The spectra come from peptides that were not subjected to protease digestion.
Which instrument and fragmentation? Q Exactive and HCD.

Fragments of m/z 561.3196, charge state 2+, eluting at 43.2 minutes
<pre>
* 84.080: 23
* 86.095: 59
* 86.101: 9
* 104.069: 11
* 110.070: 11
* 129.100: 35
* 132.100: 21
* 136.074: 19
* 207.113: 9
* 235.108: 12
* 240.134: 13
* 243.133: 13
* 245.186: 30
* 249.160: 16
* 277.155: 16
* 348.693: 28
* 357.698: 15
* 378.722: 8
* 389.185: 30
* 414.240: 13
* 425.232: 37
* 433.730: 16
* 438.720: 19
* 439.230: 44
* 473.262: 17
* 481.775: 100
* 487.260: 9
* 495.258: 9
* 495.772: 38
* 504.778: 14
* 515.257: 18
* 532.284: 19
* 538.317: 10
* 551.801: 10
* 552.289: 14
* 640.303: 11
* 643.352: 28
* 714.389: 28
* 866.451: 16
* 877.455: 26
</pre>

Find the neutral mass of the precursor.
Evaluating 2 × (m/z − 1.00728) gives 1120.625 Da.

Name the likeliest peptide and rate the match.
RETQKAYLL
Match probability: 99%

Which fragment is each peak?
immonium L/I at 86.095 | b7++ at 439.230 | b8++ at 495.772 | y2 at 245.186 | b5 at 643.352 | b6 at 714.389 | b6-H2O++ at 348.693 | b7 at 877.455 | immonium K-NH3 at 84.080 | y1 at 132.100 | immonium Y at 136.074 | b4 at 515.257 | internal YL-CO at 249.160 | internal YL at 277.155 | b6++ at 357.698 | internal AY at 235.108 | internal AY-CO at 207.113 | b8-NH3++ at 487.260

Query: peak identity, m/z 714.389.
Identity of m/z 714.389: b6 - the first 6 residues (RETQKA), charge 1+.

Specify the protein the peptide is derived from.
Sodium-dependent lysophosphatidylcholine symporter 1 (MFSD2A, Q8NA29), residues 249 to 257.

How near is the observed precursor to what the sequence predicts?
The error is +0.5 ppm, given a calculated m/z of 561.3193.

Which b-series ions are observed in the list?
b4, b5, b6, b7 and b8.